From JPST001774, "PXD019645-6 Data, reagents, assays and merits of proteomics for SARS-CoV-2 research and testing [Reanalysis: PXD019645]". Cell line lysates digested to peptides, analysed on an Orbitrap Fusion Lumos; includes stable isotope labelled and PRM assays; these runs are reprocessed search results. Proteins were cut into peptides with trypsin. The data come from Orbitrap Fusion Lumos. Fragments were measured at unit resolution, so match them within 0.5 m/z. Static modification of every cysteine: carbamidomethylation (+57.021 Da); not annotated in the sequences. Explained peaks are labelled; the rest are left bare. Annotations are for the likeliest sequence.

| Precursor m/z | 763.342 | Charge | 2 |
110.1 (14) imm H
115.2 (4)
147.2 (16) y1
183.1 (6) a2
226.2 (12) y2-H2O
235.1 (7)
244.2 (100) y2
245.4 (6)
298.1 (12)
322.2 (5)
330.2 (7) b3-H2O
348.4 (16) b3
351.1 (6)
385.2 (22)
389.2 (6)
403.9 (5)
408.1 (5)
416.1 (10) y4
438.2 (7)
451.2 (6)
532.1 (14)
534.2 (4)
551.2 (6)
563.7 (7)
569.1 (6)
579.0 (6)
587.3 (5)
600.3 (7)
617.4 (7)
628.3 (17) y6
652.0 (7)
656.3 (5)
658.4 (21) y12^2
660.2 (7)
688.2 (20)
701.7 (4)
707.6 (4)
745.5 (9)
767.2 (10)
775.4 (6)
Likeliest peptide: LPHCASMTPDGDPK
Match probability: 99%
Backbone bonds with an ion: 6 of 13 | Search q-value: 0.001